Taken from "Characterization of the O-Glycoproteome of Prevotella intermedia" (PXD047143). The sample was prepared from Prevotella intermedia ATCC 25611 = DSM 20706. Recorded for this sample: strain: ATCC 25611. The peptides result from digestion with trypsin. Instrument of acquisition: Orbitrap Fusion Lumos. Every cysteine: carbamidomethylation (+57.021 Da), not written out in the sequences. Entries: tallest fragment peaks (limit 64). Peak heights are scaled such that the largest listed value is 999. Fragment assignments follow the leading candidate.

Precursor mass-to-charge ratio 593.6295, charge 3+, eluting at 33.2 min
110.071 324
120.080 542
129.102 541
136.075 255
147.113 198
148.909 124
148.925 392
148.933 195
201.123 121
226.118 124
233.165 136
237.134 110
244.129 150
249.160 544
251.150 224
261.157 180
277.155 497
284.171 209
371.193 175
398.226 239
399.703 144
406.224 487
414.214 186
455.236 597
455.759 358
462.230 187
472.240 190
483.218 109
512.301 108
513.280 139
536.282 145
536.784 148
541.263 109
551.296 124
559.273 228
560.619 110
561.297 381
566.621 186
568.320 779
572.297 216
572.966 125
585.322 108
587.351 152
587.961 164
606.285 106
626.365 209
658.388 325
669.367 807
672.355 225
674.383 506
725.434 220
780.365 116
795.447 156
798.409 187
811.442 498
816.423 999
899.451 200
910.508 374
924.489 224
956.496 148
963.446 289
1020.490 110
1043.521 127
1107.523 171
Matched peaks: 147.11 is y1 +K | 284.17 is y2 +H | 455.24 is y4 +GN | 568.32 is y5 +L | 669.37 is y6 +T | 1020.49 is y9 +GM(+15.99)F | 1107.52 is y10 +S | 244.13 is b2 +KD | 472.24 is b4 +DI | 559.27 is b5 +S | 672.36 is b6 +L | 963.45 is b9 +SGM(+15.99) | 606.29 is b11++ +FT | 129.10 is y1-H2O | 551.30 is y5-NH3 | 956.50 is y9-CH4SO | 1043.52 is y10-CH4SO | 226.12 is b2-H2O | 541.26 is b5-H2O | 371.19 is b7-H2O++ | 399.70 is b8-H2O++ | 899.45 is b9-CH4SO | 572.30 is precursor-CH4SO+++ | 201.12 is IS internal | 110.07 is imm(H) | 120.08 is imm(F)
Possible identities:
* KDDISLSGM(+15.99)FTLGNHK [secure, 99%]
Mods: oxidation on M9; Calculated mass: 1777.8669 Da; Share of listed intensity explained: 41%; Backbone bonds with an ion: 11 of 15; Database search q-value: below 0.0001; Observed mass: 1777.867 Da; Stretches of unproven order: K1-D2, D3-I4, G8-M9, G13-N14
Probable second peptide in the scan: YIVHLVSNNK/2 at m/z 593.83, with 261.16 is y2 | 277.16 is b2 | 462.23 is y4 | 513.28 is b4 | 561.30 is y5 | 626.37 is b5 | 674.38 is y6 | 725.43 is b6 | 811.44 is y7 | 910.51 is y8